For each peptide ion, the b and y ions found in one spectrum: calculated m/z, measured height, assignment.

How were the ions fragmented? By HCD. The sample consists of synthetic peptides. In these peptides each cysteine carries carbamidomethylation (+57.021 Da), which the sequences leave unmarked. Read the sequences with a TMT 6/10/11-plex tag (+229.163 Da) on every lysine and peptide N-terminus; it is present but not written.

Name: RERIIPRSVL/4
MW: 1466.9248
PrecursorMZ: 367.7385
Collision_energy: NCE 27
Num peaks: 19
132.102 85 y1
193.639 5 b1^2
224.477 35 b3^3
231.170 10 y2
258.161 5 b2^2
262.171 25 b4^3
299.866 35 b5^3
332.217 10 b6^3
336.211 25 b3^2
384.251 100 b7^3
392.753 10 b4^2
413.261 100 b8^3
446.284 95 b9^3
449.295 10 b5^2
474.303 10 y4
477.316 10 y8^2
571.356 55 y5
684.440 10 y6
797.524 10 y7

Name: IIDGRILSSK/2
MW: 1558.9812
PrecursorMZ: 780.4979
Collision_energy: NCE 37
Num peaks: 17
343.254 33 b1
376.276 27 y1
456.338 7 b2
463.308 12 y2
495.319 100 y7^2
550.340 18 y3
552.832 6 y8^2
571.365 38 b3
609.374 4 y9^2
628.387 4 b4
663.424 11 y4
776.508 14 y5
784.488 7 b5
989.630 33 y7
1104.657 5 y8
1184.720 4 b9
1217.741 12 y9

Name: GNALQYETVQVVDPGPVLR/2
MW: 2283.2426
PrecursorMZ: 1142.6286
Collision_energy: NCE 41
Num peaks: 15
175.119 26 y1
287.192 11 b1
288.203 5 y2
387.271 1 y3
401.235 37 b2
472.272 39 b3
484.324 5 y4
541.346 4 y5
585.356 25 b4
638.398 100 y6
713.414 26 b5
876.478 6 b6
1005.520 9 b7
1106.568 4 b8
1205.636 2 b9

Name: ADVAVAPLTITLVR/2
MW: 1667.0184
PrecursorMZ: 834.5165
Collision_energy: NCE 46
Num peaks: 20
175.119 41 y1
274.187 6 y2
301.207 18 b1
387.271 5 y3
416.234 100 b2
488.319 5 y4
515.303 32 b3
577.369 1 y11^2
586.340 53 b4
601.403 2 y5
684.417 2 y13^2
685.408 31 b5
702.451 2 y6
756.445 29 b6
912.588 4 y8
966.582 2 b8
983.625 3 y9
1082.693 2 y10
1153.730 2 y11
1252.799 4 y12

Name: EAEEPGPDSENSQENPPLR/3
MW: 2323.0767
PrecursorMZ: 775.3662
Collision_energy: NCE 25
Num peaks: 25
175.119 9 y1
241.658 2 y4^2
359.213 2 b1
385.256 9 y3
430.250 3 b2
470.746 2 y8^2
482.309 80 y4
527.767 2 y9^2
559.292 16 b3
596.352 17 y5
688.335 100 b4
725.394 16 y6
741.845 11 y13^2
785.388 4 b5
818.882 24 y15^2
842.409 36 b6
853.453 11 y7
940.485 14 y8
1054.528 30 y9
1141.521 5 b9
1183.570 5 y10
1270.564 15 b10
1384.607 4 b11
1385.629 4 y12
1471.639 2 b12

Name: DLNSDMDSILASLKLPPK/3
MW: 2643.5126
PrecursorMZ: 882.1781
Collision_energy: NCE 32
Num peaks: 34
345.197 11 b1
376.276 26 y1
458.281 6 b2
473.328 13 y2
520.865 9 y5^2
570.381 100 y3
572.324 5 b3
577.407 7 y6^2
620.923 13 y7^2
656.442 9 y8^2
659.356 2 b4
683.465 21 y4
712.984 6 y9^2
769.526 2 y10^2
774.383 17 b5
813.042 14 y11^2
870.555 3 y12^2
905.424 3 b6
936.076 9 y13^2
981.535 47 b14^2
993.589 2 y14^2
1020.451 12 b7
1037.105 1 y15^2
1038.077 50 b15^2
1040.723 5 y5
1094.127 3 y16^2
1107.483 6 b8
1150.669 2 y17^2
1153.807 2 y6
1220.567 5 b9
1240.839 3 y7
1311.876 2 y8
1333.651 3 b10
1404.688 3 b11

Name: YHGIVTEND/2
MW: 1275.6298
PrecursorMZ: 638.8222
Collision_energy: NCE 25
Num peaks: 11
248.088 58 y2
377.130 21 y3
400.237 39 b5^2
450.761 29 b6^2
478.178 24 y4
515.282 80 b7^2
572.303 59 b8^2
700.398 54 b4
799.466 100 b5
900.514 20 b6
1029.557 36 b7

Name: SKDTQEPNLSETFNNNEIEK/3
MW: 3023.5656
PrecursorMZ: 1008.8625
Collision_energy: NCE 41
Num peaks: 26
317.202 9 b1
337.734 4 b2^2
376.276 89 y1
395.247 88 b3^2
445.771 15 b4^2
505.318 76 y2
509.800 48 b5^2
574.322 100 b6^2
618.402 51 y3
622.848 32 b7^2
674.460 8 b2
679.869 87 b8^2
736.411 17 b9^2
747.445 17 y4
779.927 8 b10^2
789.487 38 b3
844.449 12 b11^2
861.488 21 y5
890.535 10 b4
975.531 12 y6
1018.593 24 b5
1089.574 11 y7
1147.636 32 b6
1236.642 3 y8
1337.690 3 y9
1358.732 6 b8

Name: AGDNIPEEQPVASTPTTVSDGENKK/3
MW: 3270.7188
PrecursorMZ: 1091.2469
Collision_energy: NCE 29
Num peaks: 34
376.276 7 y1
424.292 4 y3^2
473.256 29 b3
517.324 50 y5^2
587.299 21 b4
618.353 7 y7^2
700.383 100 b5
718.411 4 y9^2
817.462 46 y11^2
847.577 7 y3
867.986 7 y12^2
911.502 11 y13^2
926.478 11 b7
947.020 14 y14^2
1033.641 21 y5
1045.081 29 y16^2
1055.521 25 b8
1109.110 4 y17^2
1148.668 7 y6
1183.579 64 b9
1235.700 25 y7
1286.679 25 y20^2
1334.768 11 y8
1379.700 7 b11
1400.242 7 y22^2
1435.816 7 y9
1450.738 7 b12
1536.863 4 y10
1537.770 7 b13
1633.916 43 y11
1638.817 7 b14
1734.964 7 y12
1821.996 7 y13
1893.033 7 y14

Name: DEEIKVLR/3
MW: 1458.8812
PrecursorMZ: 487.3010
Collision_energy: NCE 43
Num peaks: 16
175.119 100 y1
288.203 9 y2
345.197 25 b1
372.768 3 y4^2
387.271 8 y3
429.310 10 y5^2
474.240 17 b2
493.832 6 y6^2
537.316 61 b5^2
558.353 15 y7^2
586.850 11 b6^2
603.282 33 b3
643.392 10 b7^2
716.366 10 b4
744.529 1 y4
1073.624 2 b5

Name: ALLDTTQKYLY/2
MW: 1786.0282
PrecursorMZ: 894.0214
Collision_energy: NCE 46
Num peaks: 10
301.207 100 b1
414.291 58 b2
527.375 17 b3
642.402 47 b4
665.411 2 b8^2
743.450 9 b5
815.486 3 y4
844.498 5 b6
943.545 1 y5
972.556 4 b7